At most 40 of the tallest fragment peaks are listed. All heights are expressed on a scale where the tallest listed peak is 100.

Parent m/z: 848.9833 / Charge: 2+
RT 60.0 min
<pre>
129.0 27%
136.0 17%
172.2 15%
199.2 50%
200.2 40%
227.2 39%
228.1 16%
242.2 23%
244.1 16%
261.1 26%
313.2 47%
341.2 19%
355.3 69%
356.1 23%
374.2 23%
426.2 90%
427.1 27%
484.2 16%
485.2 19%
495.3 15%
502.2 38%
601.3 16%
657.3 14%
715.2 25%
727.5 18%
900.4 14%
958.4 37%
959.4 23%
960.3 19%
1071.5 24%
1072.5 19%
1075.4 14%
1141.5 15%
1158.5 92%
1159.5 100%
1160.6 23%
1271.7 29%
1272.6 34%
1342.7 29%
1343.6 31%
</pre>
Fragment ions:
261.1,y_2
374.2,y_3
502.2,y_4
601.3,y_5
715.2,y_6
958.4,y_8
1071.5,y_9
1158.5,y_10
1271.7,y_11
1342.7,y_12
227.2,b_2
355.3,b_3
426.2,b_4
129.0,y_1-H2O
244.1,y_2-NH3
484.2,y_4-H2O
485.2,y_4-NH3
1141.5,y_10-NH3
199.2,a_2
427.1,b_4 13C
959.4,y_8 13C
1072.5,y_9 13C
1343.6,y_12 13C
Call: IIQAISLNENVQLNK (confidence 0.99)
Mods: none | Precursor mass error: +0.1 ppm | Backbone bonds with an ion: 11 of 14 | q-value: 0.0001

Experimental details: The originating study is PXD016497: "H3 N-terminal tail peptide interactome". The analysed material came from Xenopus laevis. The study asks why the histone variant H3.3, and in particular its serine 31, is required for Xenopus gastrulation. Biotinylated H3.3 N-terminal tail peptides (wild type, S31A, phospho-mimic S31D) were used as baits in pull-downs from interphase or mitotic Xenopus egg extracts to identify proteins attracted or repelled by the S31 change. Experimental condition: material: egg extract; extract: biotinylated H3.3 N-terminal tail peptide pull-down, streptavidin beads. For digestion, trypsin was used. Instrument: Orbitrap Fusion (fragmentation by HCD). MS2 resolution: low (0.5 m/z tolerance).